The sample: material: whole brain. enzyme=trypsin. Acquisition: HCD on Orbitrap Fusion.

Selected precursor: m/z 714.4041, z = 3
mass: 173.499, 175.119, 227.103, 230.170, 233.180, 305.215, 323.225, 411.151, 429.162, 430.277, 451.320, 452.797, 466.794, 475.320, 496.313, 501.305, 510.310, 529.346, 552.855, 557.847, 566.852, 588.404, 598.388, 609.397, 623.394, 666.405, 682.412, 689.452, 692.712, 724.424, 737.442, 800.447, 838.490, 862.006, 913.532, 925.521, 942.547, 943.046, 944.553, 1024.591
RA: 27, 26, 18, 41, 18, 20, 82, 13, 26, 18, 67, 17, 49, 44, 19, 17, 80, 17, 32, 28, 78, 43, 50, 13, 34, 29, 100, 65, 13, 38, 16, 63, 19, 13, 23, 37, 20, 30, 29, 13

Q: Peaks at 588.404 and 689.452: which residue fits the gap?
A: The observed gap, 101.048, agrees with the residue mass of threonine (T), 101.048.

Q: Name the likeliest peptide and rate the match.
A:
  (tmtpro)-GLLTPESDVSTAHVLAAR	0.90

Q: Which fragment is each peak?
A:
y_1: 175.119
tag ion: 305.215
internal PESD: 429.162
y_4: 430.277
b_2: 475.320
y_5: 529.346
b_3: 588.404
y_6: 666.405
b_4: 689.452
y_7: 737.442
y_8: 838.490
y_9: 925.521
y_10: 1024.591

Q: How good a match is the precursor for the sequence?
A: Referenced to the computed m/z of 714.4010, the error is +4.3 ppm.

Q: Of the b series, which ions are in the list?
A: b2, b3 and b4.